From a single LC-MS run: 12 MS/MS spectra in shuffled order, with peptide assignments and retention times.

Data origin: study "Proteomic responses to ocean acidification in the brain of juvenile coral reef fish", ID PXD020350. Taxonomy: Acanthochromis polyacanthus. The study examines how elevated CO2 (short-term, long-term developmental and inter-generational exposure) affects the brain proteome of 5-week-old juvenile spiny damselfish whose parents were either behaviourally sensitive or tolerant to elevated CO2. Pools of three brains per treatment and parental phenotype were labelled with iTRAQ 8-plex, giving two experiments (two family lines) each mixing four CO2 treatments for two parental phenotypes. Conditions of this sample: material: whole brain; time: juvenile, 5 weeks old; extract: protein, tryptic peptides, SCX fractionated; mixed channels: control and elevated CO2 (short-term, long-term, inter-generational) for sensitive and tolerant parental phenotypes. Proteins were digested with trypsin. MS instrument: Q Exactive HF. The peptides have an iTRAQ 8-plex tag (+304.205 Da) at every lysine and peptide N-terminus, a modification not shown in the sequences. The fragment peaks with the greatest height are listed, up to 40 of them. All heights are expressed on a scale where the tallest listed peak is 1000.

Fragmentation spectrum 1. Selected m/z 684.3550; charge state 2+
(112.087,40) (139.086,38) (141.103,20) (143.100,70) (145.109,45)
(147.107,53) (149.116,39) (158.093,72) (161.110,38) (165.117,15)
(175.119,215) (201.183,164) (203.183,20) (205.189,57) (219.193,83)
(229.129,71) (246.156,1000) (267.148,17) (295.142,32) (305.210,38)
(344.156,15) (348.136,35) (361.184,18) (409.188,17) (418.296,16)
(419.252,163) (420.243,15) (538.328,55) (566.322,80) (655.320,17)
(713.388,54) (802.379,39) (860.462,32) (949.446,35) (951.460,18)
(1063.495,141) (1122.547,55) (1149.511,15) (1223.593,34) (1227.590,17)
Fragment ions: y1+ +R 175.119, y2+ +A 246.156, y3+ +D 361.184, y5+ +FF 655.320, y6+ +F 802.379, y7+ +F 949.446, b1+ +N 419.252, b2+ +F 566.322, b3+ +F 713.388, b4+ +F 860.462, b6+ +FD 1122.547, y1-NH3+ 158.093, y2-NH3+ 229.129, y3-NH3+ 344.156, a2+ 538.328, internal FF-CO 267.148, internal FF 295.142, imm R-NH3 112.087, intact tag 305.210
Likeliest peptide: NFFFFDAR (99%)
tR = 34.2 min

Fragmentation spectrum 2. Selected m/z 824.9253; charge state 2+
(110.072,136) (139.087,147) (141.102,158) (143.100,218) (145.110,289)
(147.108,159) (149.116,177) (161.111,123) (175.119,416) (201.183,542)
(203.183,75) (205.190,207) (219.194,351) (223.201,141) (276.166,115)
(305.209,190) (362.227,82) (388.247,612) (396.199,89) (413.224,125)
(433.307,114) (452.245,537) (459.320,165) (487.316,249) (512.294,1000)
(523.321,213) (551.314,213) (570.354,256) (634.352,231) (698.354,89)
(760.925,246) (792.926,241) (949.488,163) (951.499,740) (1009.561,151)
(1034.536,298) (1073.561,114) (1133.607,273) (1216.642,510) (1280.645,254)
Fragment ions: y1+ +R 175.119, y2+ +T 276.166, y3+ +H 413.224, y4+ +V 512.294, y9+ 951.499, b1+ +M[Oxidation] 452.245, b2+ +V 551.314, b3+ +M[Oxidation] 698.354, y3-NH3+ 396.199, y10-CH4SO+ 1034.536, y11-CH4SO+ 1133.607, b2-CH4SO+ 487.316, b3-CH4SO+ 634.352, b8-CH4SO+ 1073.561, a2+ 523.321, precursor-CH4SO++ 792.926, imm H 110.072
Likeliest peptide: M[Oxidation]VM[Oxidation]PGGIDVHTR (99%)
tR = 14.1 min

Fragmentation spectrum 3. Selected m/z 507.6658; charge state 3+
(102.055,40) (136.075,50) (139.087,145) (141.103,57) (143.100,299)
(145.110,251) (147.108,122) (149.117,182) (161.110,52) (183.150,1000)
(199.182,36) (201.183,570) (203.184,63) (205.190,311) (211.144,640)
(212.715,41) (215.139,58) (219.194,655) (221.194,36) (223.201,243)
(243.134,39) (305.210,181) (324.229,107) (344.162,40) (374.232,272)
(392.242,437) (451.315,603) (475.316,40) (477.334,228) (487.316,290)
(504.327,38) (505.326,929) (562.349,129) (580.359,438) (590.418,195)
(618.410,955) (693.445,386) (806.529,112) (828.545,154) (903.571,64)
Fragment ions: y1+ +K 451.315, y2+ +E 580.359, y3+ +L 693.445, y4+ +L 806.529, y5+ +P 903.571, b1+ +S 392.242, b2+ +L 505.326, b3+ +I 618.410, b5+ +PL 828.545, y2-H2O+ 562.349, b2-H2O+ 487.316, a2+ 477.334, a3+ 590.418, internal IP-CO 183.150, internal IP 211.144, internal LE-CO 215.139, internal LE 243.134, internal LIP 324.229, imm E 102.055, intact tag 305.210
Likeliest peptide: SLIPLLEK (99%)
tR = 31.8 min

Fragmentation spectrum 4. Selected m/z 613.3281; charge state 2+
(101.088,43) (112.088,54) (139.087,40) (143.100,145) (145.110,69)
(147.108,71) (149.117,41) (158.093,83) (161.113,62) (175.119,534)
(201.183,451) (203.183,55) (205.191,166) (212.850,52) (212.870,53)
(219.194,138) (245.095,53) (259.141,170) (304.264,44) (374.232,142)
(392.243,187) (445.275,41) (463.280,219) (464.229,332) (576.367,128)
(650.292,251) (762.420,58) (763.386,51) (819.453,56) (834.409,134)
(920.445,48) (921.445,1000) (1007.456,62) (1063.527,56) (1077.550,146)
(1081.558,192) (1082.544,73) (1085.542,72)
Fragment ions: y1+ +R 175.119, y4+ +GMT 464.229, y6+ +GE 650.292, y7+ +I 763.386, y8+ +A 834.409, b1+ +S 392.243, b2+ +A 463.280, b3+ +I 576.367, b5+ +GE 762.420, b6+ +G 819.453, y1-NH3+ 158.093, y2-NH3+ 259.141, b2-H2O+ 445.275, imm R-NH3 112.088
Likeliest peptide: SAIGEGMTR (99%)
tR = 14.1 min

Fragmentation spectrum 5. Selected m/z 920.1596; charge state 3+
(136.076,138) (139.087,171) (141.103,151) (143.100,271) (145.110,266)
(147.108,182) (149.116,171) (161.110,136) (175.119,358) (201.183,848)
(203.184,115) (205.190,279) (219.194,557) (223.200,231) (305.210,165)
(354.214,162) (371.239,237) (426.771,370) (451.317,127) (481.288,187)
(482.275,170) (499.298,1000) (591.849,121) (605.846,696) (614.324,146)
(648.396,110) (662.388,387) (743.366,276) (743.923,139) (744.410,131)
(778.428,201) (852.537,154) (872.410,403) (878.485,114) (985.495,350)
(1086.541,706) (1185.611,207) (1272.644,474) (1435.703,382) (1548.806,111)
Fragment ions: y1+ +R 175.119, y3+ +PV 371.239, y4+ +Q 499.298, y5+ +D 614.324, y6+ +E 743.366, y7+ +E 872.410, y8+ +L 985.495, y9+ +T 1086.541, y10+ +V 1185.611, y11+ +S 1272.644, y12+ +Y 1435.703, b2+ +KD 852.537, b2++ 426.771, b5++ +ETQ 605.846, b6++ +I 662.388, b7++ +Y 743.923, y3-NH3+ 354.214, y4-H2O+ 481.288, y4-NH3+ 482.275, b8-H2O++ 778.428, b10-H2O++ 878.485, imm Y 136.076, intact tag 305.210
Likeliest peptide: KDETQIYSVTLEEDQPVR (99%)
tR = 23.9 min

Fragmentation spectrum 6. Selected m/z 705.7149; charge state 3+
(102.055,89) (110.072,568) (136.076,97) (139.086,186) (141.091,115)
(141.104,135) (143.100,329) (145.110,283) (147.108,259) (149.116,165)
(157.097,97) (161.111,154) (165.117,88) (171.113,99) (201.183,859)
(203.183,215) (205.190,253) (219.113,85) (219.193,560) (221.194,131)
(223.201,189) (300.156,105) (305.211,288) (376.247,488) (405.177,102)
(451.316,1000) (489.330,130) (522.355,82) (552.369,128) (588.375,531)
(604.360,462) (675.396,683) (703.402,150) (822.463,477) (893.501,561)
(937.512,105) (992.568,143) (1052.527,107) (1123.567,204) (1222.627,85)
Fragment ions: y1+ +K 451.316, y2+ +H 588.375, y3+ +D 703.402, y6+ +DSF 1052.527, y7+ +A 1123.567, y8+ +V 1222.627, b1+ +A 376.247, b2+ +L 489.330, b3+ +D 604.360, b4+ +A 675.396, b5+ +F 822.463, b6+ +A 893.501, b7+ +V 992.568, internal AV 171.113, internal AF 219.113, internal LDA 300.156, internal DAFA 405.177, imm H 110.072, intact tag 305.211
Likeliest peptide: ALDAFAVADSFDHK (99%)
tR = 31.3 min

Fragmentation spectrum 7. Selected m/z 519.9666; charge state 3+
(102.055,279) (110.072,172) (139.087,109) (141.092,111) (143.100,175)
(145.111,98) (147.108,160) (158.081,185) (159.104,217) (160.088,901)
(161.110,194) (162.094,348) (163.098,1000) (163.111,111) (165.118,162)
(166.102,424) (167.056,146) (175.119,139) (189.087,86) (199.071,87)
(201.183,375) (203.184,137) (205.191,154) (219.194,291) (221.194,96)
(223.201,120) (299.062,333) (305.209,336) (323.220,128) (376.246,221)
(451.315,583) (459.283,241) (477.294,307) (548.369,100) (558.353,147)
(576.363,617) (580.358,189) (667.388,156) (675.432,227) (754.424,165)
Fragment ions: y1+ +K 451.315, y2+ +E 580.358, y3+ +S 667.388, y4+ +S 754.424, b1+ +A 376.246, b2+ +T 477.294, b3+ +V 576.363, b4+ +V 675.432, b2-H2O+ 459.283, b3-H2O+ 558.353, a3+ 548.369, imm E 102.055, intact tag 305.209
Likeliest peptide: ATVVESSEK (99%)
tR = 13.8 min

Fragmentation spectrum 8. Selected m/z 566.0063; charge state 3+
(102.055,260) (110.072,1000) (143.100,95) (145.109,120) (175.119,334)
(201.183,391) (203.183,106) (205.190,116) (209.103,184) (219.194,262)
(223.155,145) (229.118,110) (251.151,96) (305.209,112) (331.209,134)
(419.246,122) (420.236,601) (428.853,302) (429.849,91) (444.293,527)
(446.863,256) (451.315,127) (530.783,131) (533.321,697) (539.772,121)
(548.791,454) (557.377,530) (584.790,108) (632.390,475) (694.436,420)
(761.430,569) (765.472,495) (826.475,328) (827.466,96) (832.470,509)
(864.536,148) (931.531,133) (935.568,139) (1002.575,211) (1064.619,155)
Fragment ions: y1+ +R 175.119, y3+ +GV 331.209, y4+ +L 444.293, y5+ +I 557.377, y6+ +H 694.436, y7+ +A 765.472, y8+ +V 864.536, y9+ +A 935.568, y10+ +E 1064.619, b1+ +D 420.236, b2+ +L 533.321, b3+ +V 632.390, b4+ +E 761.430, b5+ +A 832.470, b6+ +V 931.531, b7+ +A 1002.575, internal AH 209.103, internal HI-CO 223.155, internal VE 229.118, internal HI 251.151, imm E 102.055, imm H 110.072
Likeliest peptide: DLVEAVAHILGVR (99%)
tR = 43.7 min

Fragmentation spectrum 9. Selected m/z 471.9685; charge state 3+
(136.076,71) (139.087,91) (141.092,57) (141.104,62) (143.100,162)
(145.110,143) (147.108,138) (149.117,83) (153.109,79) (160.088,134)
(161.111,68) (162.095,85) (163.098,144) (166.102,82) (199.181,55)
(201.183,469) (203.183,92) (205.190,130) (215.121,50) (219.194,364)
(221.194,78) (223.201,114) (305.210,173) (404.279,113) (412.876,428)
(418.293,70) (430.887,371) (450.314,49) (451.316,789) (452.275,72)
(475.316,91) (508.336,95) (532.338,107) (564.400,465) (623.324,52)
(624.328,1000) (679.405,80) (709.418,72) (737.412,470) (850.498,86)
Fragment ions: y1+ +K 451.316, y2+ +L 564.400, b1+ +F 452.275, b3+ +GD 624.328, b4+ +L 737.412, b5+ +I 850.498, a4+ 709.418, intact tag 305.210
Likeliest peptide: FGDLILK (90%); FGDILLK (5%)
tR = 31.0 min

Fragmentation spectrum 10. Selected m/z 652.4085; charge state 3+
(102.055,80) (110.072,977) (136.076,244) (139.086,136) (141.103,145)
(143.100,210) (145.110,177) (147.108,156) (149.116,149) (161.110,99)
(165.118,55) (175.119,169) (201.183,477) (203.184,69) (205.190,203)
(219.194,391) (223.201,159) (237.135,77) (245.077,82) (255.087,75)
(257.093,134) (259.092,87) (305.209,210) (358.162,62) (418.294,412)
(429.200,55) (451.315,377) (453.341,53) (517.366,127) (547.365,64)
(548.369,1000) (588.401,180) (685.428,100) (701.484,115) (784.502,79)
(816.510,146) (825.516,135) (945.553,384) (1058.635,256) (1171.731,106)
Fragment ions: y1+ +K 451.315, y2+ +P 548.369, y3+ +H 685.428, y4+ +V 784.502, b1+ +I 418.294, b2+ +V 517.366, b3+ +A 588.401, b4+ +I 701.484, b5+ +D 816.510, b6+ +E 945.553, b7+ +I 1058.635, b8+ +I 1171.731, internal VH 237.135, internal DE 245.077, internal IDE 358.162, internal AIDE 429.200, imm E 102.055, imm H 110.072, intact tag 305.209
Likeliest peptide: IVAIDEIIVHPK (99%)
tR = 32.2 min

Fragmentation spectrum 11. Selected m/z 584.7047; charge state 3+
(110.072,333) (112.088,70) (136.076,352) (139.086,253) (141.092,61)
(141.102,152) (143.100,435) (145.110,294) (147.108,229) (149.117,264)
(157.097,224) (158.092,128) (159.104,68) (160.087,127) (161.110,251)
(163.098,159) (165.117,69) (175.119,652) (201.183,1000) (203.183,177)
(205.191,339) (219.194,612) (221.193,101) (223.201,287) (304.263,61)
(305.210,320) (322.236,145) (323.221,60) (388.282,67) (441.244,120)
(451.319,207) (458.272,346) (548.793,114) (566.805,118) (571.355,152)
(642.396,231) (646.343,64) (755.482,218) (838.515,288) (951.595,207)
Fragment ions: y1+ +R 175.119, y4+ +PSV 458.272, y5+ +L 571.355, y6+ +A 642.396, y7+ +L 755.482, y1-NH3+ 158.092, y4-NH3+ 441.244, y8-CH4SO+ 838.515, y9-CH4SO+ 951.595, imm R-NH3 112.088, intact tag 305.210
Likeliest peptide: KIM[Oxidation]LALPSVR (99%)
tR = 24.2 min

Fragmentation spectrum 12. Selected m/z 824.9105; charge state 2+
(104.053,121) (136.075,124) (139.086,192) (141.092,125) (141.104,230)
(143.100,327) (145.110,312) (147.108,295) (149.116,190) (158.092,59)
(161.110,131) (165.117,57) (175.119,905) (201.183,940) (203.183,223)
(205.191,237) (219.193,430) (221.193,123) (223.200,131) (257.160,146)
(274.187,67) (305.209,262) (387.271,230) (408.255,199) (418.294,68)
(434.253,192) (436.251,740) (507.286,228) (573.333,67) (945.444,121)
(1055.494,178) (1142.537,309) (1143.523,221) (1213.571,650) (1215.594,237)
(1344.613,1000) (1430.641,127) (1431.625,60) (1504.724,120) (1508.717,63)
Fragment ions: y1+ +R 175.119, y2+ +V 274.187, y3+ +L 387.271, y5+ +GE 573.333, y9+ 1055.494, y10+ +S 1142.537, y11+ +A 1213.571, b1+ +M 436.251, b2+ +A 507.286, b6+ 945.444, y1-NH3+ 158.092, y2-NH3+ 257.160, a1+ 408.255, imm M 104.053, imm Y 136.075, intact tag 305.209
Likeliest peptide: MASGMYMGELVR (99%)
tR = 29.1 min